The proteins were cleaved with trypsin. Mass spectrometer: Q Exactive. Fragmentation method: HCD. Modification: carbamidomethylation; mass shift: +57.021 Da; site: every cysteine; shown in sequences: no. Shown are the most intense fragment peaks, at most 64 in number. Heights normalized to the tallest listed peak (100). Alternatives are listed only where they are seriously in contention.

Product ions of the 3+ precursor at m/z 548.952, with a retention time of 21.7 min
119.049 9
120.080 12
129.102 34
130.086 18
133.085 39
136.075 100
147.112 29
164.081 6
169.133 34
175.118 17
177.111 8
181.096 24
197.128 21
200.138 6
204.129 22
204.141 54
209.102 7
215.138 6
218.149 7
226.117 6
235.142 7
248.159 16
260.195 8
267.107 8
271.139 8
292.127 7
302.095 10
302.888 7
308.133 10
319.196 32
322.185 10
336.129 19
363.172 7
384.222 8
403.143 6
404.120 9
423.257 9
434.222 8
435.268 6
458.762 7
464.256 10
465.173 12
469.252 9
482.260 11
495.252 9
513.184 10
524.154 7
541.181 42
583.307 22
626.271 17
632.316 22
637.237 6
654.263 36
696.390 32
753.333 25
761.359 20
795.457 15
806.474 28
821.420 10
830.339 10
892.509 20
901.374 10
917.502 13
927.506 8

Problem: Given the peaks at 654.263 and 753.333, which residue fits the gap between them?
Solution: Difference 99.070, in line with valine (V) (residue mass 99.068).

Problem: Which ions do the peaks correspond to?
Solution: y1 147.112; y2 218.149; y3 319.196; y4 482.260; y5 583.307; y6 696.390; y7 795.457; y8 892.509; b3 404.120; b4 541.181; b5 654.263; b6 753.333; y1-H2O 129.102; y1-NH3 130.086; y2-H2O 200.138; b4-NH3 524.154; b5-NH3 637.237; a4 513.184; a5 626.271; imm. Y 136.075

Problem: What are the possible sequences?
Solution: {"CNEHLVPVLTYTAK": 0.99}

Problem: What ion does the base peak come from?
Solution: m/z 136.075 is labelled imm. Y, which refers to the immonium ion of tyrosine.

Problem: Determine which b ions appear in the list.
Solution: b3, b4, b5 and b6.

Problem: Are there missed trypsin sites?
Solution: The peptide contains none.

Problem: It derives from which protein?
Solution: Titin (Ttn, A2ASS6), residues 16418 to 16431.